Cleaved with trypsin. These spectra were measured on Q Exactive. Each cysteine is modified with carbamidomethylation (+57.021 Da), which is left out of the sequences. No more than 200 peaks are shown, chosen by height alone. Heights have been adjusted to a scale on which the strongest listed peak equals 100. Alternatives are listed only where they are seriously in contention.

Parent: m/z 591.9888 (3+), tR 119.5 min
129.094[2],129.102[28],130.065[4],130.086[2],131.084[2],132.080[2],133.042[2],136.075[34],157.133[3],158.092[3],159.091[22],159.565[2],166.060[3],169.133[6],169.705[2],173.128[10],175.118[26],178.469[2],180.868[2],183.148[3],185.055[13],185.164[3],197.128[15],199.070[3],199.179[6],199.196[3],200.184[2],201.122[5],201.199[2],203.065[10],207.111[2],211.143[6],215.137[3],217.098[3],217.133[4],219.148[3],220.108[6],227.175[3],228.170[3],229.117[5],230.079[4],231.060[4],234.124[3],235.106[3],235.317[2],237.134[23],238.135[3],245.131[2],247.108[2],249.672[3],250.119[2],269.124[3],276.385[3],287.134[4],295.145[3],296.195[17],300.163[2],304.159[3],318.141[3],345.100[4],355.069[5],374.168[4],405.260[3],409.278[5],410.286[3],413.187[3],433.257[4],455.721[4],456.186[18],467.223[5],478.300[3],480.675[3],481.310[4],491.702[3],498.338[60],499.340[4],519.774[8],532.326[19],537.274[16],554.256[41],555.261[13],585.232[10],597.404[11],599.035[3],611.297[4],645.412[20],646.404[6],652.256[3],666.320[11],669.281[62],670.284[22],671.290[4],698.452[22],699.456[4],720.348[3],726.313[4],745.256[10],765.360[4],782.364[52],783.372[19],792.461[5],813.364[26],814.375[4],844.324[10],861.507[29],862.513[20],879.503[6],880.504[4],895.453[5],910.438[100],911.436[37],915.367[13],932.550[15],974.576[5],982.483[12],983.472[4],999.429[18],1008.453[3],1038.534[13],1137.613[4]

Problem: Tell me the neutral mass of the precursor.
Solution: It is 1772.945 Da, since (m/z − 1.00728) × 3 gives that value.

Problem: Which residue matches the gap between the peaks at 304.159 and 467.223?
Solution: The step is 163.064; tyrosine (Y) has residue mass 163.063 and matches it.

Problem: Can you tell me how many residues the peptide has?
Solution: 15 residues.

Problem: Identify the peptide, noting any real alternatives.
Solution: VHPVVLFSIIDSYER (99%)

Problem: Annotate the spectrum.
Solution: imm Y (136.075), y1-NH3 (158.092), y1 (175.118), b4++ (217.133), b2 (237.134), b2 M+1 (238.135), y4-NH3++ (269.124), y2-NH3 (287.134), PVV internal (296.195), y2 (304.159), a4 (405.260), PVVL internal (409.278), b4 (433.257), y3 (467.223), b5 (532.326), y4 (554.256), y4 M+1 (555.261), b6 (645.412), y5-NH3 (652.256), y5 (669.281), y5 M+1 (670.284), y5 M+2 (671.290), y6 (782.364), y6 M+1 (783.372), b7 (792.461), b8-H2O (861.507), b8-H2O M+1 (862.513), b8 (879.503), b8 M+1 (880.504), y7 (895.453), b9-H2O (974.576), y8 (982.483)

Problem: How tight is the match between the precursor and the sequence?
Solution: With a calculated m/z of 591.9893, the error comes to -0.9 ppm.

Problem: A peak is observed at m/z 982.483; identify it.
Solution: m/z 982.483 is labelled y8, which refers to the last 8 residues (SIIDSYER), charge 1+.